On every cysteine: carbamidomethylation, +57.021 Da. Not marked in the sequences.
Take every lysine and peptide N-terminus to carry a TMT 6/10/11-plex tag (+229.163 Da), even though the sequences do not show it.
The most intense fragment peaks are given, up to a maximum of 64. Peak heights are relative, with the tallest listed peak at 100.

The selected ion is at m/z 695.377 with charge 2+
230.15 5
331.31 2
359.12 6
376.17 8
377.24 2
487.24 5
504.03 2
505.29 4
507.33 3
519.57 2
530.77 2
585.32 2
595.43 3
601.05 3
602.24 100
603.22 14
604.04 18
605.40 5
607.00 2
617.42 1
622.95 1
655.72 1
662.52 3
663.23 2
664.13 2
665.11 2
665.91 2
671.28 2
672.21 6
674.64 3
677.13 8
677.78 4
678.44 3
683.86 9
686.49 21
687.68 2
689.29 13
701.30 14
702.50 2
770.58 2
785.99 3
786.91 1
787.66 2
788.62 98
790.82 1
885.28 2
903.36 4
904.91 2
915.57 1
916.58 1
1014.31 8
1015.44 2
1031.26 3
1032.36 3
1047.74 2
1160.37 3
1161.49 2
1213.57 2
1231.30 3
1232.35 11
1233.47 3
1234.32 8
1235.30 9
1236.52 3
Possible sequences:
1. EQDSPPMK | 0.99
Modified residues: only the fixed ones; Molecular formula: C54[13C]8H102N12[15N]2O19S; Monoisotopic mass: 1388.7375 Da; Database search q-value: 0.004; Residues whose order the peaks leave open: E1-Q2
Peak identities: y(1) (376.17); y(1) iso1 (377.24); b(2) (487.24); y(2) (507.33); b(3)-NH3 (585.32); b(3) (602.24); b(3) iso1 (603.22); b(4)-H2O (671.28); b(4)-NH3 (672.21); precursor-H2O^2+ (686.49); b(4) (689.29); y(4) (701.30); y(4) iso1 (702.50); y(6) (903.36); b(7) (1014.31); b(7) iso1 (1015.44)

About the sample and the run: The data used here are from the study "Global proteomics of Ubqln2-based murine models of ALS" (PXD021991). The study covers Homo sapiens and Mus musculus. Conditions of this sample: material: hippocampus; tmt channels: Ubqln2 knockout and wild type littermates mixed; method: TMT10-plex SPS-MS3, Orbitrap Fusion; fraction: 8. Peptides were generated by digestion with trypsin. Fragmented using CID. Fragment masses are of low resolution, good to about 0.5 m/z.